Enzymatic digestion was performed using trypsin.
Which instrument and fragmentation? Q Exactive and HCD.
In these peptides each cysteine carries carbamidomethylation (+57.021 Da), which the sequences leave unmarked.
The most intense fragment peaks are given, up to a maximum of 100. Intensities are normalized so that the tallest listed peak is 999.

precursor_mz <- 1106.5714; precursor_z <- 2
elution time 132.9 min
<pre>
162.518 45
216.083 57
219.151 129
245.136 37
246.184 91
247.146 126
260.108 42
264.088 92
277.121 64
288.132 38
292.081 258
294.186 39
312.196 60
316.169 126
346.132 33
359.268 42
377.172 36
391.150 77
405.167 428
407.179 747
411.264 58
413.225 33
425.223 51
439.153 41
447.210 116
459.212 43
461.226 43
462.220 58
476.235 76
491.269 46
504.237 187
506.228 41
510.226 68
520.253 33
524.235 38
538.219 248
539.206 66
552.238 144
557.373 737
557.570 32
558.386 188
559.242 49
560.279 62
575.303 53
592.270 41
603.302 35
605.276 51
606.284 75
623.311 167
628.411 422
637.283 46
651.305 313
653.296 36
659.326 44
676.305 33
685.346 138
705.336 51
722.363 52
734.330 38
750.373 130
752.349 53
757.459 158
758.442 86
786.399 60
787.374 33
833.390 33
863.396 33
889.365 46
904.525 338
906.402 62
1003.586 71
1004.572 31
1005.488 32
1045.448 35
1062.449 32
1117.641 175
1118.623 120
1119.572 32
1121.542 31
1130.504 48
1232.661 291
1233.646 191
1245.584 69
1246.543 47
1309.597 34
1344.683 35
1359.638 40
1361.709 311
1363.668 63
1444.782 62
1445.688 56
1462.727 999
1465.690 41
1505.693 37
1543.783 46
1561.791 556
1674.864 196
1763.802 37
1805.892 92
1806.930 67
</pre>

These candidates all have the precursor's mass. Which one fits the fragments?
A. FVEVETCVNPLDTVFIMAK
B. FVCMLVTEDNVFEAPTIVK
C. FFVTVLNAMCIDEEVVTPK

B, namely FVCMLVTEDNVFEAPTIVK.

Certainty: near certain
Peak annotations: y2 246.184, y3 359.268, y5 557.373, y6 628.411, y7 757.459, y8 904.525, y9 1003.586, y10 1117.641, y11 1232.661, y12 1361.709, y13 1462.727, b2 247.146, b3 407.179, b4 538.219, b5 651.305, b6 750.373, y12-NH3 1344.683, y14-H2O 1543.783, a2 219.151, a4 510.226, a5 623.311, int(VC) 260.108, int(CM-CO) 264.088, int(FE) 277.121, int(CM) 292.081, int(PTI-H2O) 294.186, int(PTI) 312.196, int(VCM) 391.150, int(CML) 405.167, int(PTIV) 411.264, int(VCML) 504.237